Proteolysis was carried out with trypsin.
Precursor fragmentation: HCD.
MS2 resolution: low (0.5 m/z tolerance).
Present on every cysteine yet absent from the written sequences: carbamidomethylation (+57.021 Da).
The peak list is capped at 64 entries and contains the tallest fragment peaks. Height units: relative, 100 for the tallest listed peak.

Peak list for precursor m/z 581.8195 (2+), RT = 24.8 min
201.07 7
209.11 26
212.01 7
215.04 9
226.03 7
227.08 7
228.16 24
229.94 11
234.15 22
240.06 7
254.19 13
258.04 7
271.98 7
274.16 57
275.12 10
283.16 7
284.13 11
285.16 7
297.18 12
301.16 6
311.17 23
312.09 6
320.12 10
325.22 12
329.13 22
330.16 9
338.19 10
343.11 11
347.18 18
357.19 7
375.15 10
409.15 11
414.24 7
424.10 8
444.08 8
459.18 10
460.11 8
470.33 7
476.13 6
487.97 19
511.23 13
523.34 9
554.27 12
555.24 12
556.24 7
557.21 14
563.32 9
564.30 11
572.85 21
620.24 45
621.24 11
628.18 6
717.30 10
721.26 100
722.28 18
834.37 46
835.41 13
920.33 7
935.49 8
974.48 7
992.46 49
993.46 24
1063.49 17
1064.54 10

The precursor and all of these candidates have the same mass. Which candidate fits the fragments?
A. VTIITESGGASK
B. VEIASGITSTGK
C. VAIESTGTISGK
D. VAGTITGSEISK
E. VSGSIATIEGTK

Choice D, VAGTITGSEISK. b and y ions matched in the spectrum: 3 for A, 2 for B, 3 for C, 12 for D and 3 for E.

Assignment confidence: 0.99
Labelled peaks: 234.15 [y2 +SK] | 347.18 [y3 +I] | 476.13 [y4 +E] | 563.32 [y5 +S] | 620.24 [y6 +G] | 721.26 [y7 +T] | 834.37 [y8 +I] | 935.49 [y9 +T] | 992.46 [y10 +G] | 1063.49 [y11 +A] | 228.16 [b3 +VAG] | 329.13 [b4 +T] | 974.48 [y10-H2O] | 424.10 [b5-H2O] | 301.16 [a4] | 414.24 [a5] | 459.18 [y4-NH3 or y9-H2O^2+] | 572.85 [p-H2O^2+] | 621.24 [y6 isotope] | 722.28 [y7 isotope] | 835.41 [y8 isotope] | 993.46 [y10 isotope] | 1064.54 [y11 isotope]